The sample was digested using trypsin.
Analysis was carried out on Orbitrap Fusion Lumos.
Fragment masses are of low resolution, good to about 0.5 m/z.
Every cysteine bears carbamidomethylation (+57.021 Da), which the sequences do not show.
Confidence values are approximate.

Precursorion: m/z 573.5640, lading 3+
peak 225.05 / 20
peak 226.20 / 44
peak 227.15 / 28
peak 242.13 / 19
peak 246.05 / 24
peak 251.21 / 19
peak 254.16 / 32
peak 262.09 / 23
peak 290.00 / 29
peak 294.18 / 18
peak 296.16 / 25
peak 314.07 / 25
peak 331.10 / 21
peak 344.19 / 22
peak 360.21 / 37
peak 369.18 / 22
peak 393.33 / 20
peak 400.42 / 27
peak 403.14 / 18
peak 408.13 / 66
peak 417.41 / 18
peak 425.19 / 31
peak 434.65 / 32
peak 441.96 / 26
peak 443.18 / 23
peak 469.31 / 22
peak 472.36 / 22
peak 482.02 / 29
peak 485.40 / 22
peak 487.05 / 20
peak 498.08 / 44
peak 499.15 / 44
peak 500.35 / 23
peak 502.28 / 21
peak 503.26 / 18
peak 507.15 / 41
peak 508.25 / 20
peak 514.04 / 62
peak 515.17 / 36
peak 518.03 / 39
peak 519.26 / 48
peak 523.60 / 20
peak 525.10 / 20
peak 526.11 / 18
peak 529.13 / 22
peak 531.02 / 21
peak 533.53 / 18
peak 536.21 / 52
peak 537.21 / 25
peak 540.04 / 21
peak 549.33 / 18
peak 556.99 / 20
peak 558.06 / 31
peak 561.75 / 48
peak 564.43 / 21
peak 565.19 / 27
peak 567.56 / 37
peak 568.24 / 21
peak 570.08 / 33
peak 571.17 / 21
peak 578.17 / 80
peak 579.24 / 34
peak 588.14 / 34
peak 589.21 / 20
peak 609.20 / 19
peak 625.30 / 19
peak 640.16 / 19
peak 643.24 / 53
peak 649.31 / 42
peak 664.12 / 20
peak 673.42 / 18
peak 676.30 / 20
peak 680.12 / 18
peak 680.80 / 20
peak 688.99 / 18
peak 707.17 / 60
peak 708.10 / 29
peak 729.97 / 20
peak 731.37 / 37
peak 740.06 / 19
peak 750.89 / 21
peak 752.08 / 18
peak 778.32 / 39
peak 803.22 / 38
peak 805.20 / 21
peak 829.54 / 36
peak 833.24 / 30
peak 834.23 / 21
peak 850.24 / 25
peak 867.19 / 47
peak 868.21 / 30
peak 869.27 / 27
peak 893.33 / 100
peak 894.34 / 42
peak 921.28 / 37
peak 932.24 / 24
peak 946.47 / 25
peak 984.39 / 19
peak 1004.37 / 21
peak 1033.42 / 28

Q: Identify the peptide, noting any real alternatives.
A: ESDQGAYTCEAM(ox)NAR (confidence 0.99)

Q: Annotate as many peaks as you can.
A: y2 246.05 | y3 360.21 | y7++ 434.65 | y4 507.15 | precursor-H2O+++ 567.56 | y5 578.17 | y5 13C 579.24 | b6 588.14 | b12++ 680.12 | y6 707.17 | y6 13C 708.10 | y7 867.19 | y7 13C 868.21

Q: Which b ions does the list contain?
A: b6 and b12.

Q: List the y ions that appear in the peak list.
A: y2, y3, y4, y5, y6 and y7.